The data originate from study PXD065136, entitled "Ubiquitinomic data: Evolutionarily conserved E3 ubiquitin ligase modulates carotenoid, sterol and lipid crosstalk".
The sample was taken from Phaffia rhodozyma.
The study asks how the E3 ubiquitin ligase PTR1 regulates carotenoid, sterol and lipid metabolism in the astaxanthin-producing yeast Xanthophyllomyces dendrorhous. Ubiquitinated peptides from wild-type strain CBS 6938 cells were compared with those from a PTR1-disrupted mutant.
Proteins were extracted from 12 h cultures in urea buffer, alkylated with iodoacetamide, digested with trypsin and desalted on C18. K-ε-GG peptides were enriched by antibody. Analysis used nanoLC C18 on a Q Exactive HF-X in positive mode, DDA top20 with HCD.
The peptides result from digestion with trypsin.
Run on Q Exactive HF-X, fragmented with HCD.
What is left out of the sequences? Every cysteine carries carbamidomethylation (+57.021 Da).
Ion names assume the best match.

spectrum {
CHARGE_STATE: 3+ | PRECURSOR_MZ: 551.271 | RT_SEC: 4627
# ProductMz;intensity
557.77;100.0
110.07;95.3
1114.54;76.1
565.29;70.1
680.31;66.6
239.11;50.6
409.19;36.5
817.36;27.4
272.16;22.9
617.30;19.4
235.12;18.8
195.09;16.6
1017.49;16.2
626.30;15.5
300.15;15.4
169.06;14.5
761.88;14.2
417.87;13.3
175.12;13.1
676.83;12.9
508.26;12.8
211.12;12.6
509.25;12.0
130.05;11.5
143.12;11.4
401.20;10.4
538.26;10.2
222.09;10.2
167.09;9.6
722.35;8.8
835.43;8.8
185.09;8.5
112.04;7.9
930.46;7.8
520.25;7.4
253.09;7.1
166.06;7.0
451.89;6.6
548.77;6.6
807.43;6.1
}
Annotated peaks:
110.07: immonium H
130.05: b1
169.06: b2-H2O
175.12: y1
185.09: internal PS
211.12: internal TH-CO
235.12: internal HP
239.11: internal TH
253.09: internal HD
272.16: a3
300.15: b3
401.20: b4
409.19: y6++
508.26: y13+++
509.25: y8++
520.25: b5-H2O
538.26: b5
548.77: y9-H2O++
557.77: y9++
565.29: y4
617.30: b6-H2O
626.30: y10++
676.83: y11++
680.31: y5
722.35: b7
761.88: y13++
807.43: a8
835.43: b8
930.46: y7
1017.49: y8
1114.54: y9
Proposed peptide: (+42.01)-SGLTHPSIHDGWFR (99%)
Calculated monoisotopic mass: 1650.7903 Da | Intensity explained: 88% | Protein: Spermidine synthase (A0A0F7SNB1) | Residues: 2-15 | Order not fixed by the main ion series: G2-L3, G11-F13